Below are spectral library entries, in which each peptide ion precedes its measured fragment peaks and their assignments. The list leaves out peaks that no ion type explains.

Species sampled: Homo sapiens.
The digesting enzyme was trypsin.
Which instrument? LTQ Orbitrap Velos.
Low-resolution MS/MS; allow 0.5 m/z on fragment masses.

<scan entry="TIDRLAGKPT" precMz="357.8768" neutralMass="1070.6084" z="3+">
<mz>187.00 215.00 335.70 402.09 429.24 473.18 485.64 486.15</mz>
<rel_int>154 127 34 28 1000 13 38 22</rel_int>
<ann>"a2" "b2" "b6(2+)" "y4" "y8(2+)" "y5" "y9(2+)" "b4"</ann>
</scan>
Confidence: secure

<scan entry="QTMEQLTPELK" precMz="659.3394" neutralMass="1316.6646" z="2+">
<mz>473.08 486.20 487.18 587.24 588.18 601.15 602.04 650.43 700.32 701.28 714.18 715.13 814.23 815.20 816.20 828.38 829.33 832.24 833.26 1041.32 1088.37 1089.33</mz>
<rel_int>23 267 78 129 41 28 12 1000 42 22 78 26 23 126 63 31 14 58 28 12 22 14</rel_int>
<ann>"b4-NH3" "y4" "y4 M+1" "y5" "y5 M+1" "b5-NH3" "b5-NH3 M+1" "precursor-H2O(2+)" "y6" "y6 M+1" "b6-NH3" "b6-NH3 M+1" "b7-H2O" "b7-NH3" "b7-NH3 M+1" "y7" "y7 M+1" "b7" "b7 M+1" "b9-NH3" "y9" "y9 M+1"</ann>
</scan>
Confidence: secure

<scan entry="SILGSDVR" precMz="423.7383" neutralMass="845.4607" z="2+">
<mz>173.01 200.97 274.07 314.10 323.57 389.12 414.64 476.18 533.19 573.20 646.25 672.26</mz>
<rel_int>245 293 57 162 96 19 135 38 264 61 1000 14</rel_int>
<ann>"a2" "b2" "y2" "b3" "y6(2+)" "y3" "precursor-H2O(2+)" "y4" "y5" "b6" "y6" "b7"</ann>
</scan>
Confidence: secure

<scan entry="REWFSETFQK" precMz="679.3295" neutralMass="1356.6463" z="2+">
<mz>256.98 258.01 275.03 286.00 422.12 472.08 523.18 524.11 619.15 620.12 652.14 670.16 671.30 706.15 707.14 739.15 740.27 835.21 836.19 886.25 918.25 936.25 937.20 1072.29 1073.18 1083.28 1084.30 1201.34 1202.24 1211.33 1212.33</mz>
<rel_int>93 144 112 54 142 57 753 246 216 64 83 805 1000 112 48 110 58 948 470 52 151 468 328 121 70 753 477 81 62 908 629</rel_int>
<ann>"y2-H2O" "a2 or y2-NH3" "y2" "b2" "y3" "b3" "y4" "y4 M+1" "b4" "b4 M+1" "y5" "precursor-H2O(2+)" "precursor-NH3(2+)" "b5" "b5 M+1" "y6" "y6 M+1" "b6" "b6 M+1" "y7" "b7-H2O" "b7" "b7 M+1" "y8" "y8 M+1" "b8" "b8 M+1" "y9" "y9 M+1" "b9" "b9 M+1"</ann>
</scan>
Confidence: secure